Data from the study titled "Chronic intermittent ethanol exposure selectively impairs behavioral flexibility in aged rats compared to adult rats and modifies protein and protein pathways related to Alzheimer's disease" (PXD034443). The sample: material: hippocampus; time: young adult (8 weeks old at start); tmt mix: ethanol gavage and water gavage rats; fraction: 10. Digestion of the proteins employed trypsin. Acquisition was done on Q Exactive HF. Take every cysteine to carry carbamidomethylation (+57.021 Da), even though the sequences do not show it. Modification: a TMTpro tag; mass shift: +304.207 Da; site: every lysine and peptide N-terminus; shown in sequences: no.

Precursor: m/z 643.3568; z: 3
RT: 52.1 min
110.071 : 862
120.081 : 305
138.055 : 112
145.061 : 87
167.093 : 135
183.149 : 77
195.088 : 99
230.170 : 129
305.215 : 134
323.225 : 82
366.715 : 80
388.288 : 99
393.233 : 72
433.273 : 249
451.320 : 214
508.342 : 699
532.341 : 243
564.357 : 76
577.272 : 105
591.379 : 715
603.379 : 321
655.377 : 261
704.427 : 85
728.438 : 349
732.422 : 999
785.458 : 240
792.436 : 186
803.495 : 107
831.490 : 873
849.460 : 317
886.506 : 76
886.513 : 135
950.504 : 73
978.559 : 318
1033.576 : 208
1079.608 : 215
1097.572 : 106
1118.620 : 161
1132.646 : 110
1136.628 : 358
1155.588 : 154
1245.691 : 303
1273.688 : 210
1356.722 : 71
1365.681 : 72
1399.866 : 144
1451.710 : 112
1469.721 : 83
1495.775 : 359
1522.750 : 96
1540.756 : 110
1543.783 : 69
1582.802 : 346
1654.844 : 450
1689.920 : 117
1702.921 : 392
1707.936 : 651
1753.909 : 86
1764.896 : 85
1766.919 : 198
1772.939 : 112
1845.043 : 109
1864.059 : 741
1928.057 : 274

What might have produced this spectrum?
QVAEVFTGHM[Oxidation]GK
Assignment confidence: 99%

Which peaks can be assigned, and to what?
732.422 [b4], 831.490 [b5], 110.071 [H immonium], 591.379 [y3-CH4SO], 508.342 [y2], 1136.628 [b8], 728.438 [y4-CH4SO], 603.379 [b3], 978.559 [b6], 849.460 [y5], 120.081 [F immonium], 1245.691 [a9], 1928.057 [prec], 655.377 [y3], 433.273 [b1], 532.341 [b2], 785.458 [y5-CH4SO], 1079.608 [b7], 451.320 [y1], 1273.688 [b9], 1033.576 [y7-CH4SO], 792.436 [y4], 1118.620 [b8-H2O], 167.093 [internal-GH-CO], 305.215 [intact tag], 1132.646 [y8-CH4SO], 803.495 [a5], 1097.572 [y7], 195.088 [internal-GH], 704.427 [a4], 886.506 [y6-CH4SO], 950.504 [y6], 1356.722 [b10-CH4SO]

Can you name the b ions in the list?
b1, b2, b3, b4, b5, b6, b7, b8 and b9.